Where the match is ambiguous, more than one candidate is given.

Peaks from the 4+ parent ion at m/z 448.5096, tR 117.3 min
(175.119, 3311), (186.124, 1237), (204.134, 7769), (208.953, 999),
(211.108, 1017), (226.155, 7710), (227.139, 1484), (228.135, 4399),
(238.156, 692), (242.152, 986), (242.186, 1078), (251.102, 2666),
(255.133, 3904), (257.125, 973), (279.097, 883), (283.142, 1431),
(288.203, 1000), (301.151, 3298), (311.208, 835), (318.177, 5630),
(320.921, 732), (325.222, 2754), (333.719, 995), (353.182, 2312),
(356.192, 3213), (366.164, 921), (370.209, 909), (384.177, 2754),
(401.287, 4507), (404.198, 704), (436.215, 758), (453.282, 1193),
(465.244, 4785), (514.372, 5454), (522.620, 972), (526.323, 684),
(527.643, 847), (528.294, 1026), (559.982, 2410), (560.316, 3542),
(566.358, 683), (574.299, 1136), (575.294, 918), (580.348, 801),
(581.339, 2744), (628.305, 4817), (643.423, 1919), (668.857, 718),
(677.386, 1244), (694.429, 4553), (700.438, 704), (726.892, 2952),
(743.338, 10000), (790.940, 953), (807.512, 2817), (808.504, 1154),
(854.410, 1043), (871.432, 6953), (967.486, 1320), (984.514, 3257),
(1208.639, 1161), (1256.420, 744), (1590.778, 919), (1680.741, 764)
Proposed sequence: IPKVQQLLKDYFNGK (high)
Modified residues: none
Formula: C84H135N21O22
Theoretical neutral mass: 1790.0091 Da
Error: +0.1 ppm
Backbone bonds with an ion: 12 of 14
Observed mass: 1790.009 Da
Residues the ladder does not order: V4-Q5, G14-K15
Peaks accounted for:
743.34  y6
204.13  y2
226.16  int(PK)
871.43  y7
318.18  y3
628.31  y5
465.24  y4
694.43  b6
228.14  int(VQ)
560.32  y14^3 M+1
301.15  y3-NH3
984.51  y8
356.19  int(VQQ)
726.89  y12^2
807.51  b7
325.22  int(PKV)
581.34  int(PKVQQ)
251.10  int(DY-CO)
559.98  y14^3
967.49  y8-NH3
677.39  b6-NH3
186.12  y2-H2O
453.28  int(PKVQ)
1208.64  y10-NH3
242.19  int(LK)
854.41  y7-NH3
242.15  int(QL)
257.13  int(QQ)
790.94  y13^2
370.21  int(QQL)
279.10  int(DY)
436.22  y7^2
668.86  y11-NH3^2
566.36  b5

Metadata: Enzymatic digestion was performed using trypsin. MS/MS on Q Exactive, fragmentation by HCD.